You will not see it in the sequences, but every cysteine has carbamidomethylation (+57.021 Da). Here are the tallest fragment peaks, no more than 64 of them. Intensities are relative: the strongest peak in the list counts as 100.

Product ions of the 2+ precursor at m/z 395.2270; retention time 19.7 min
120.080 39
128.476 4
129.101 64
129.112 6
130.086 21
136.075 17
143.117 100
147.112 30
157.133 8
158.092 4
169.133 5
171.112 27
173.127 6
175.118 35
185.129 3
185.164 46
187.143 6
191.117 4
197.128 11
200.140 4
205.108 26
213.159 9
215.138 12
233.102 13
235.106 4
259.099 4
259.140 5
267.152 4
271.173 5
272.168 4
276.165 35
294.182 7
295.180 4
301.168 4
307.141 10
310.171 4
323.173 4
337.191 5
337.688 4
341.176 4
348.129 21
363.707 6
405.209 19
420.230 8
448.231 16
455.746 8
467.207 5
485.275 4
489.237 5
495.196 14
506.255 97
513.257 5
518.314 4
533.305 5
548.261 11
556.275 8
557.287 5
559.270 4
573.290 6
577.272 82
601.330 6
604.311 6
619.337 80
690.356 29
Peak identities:
129.112 → imm. R
143.117 → a2
158.092 → y1-NH3
171.112 → b2
175.118 → y1
259.140 → y2-NH3
276.165 → y2
301.168 → y5-H2O²⁺
310.171 → y5²⁺
405.209 → y3
506.255 → y4
601.330 → y5-H2O
619.337 → y5
Ranked matches:
1. GLITETR (prob. 95%)
Molecular formula: C33H60N10O12 | Mass error: +0.3 ppm | Explained intensity: 40% | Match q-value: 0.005 | Protein match: Pre-mRNA-splicing factor SYF1 (syf-1, P91175) | Measured neutral mass: 788.439 Da

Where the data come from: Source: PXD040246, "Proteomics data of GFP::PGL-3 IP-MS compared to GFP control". Species sampled: Caenorhabditis elegans. Experimental condition: material: embryos; treatment: heat stress (26 °C); extract: GFP-Trap immunoprecipitation. Enzymatic digestion was performed using trypsin. The spectra come from Orbitrap Exploris 480, and fragmentation was by HCD.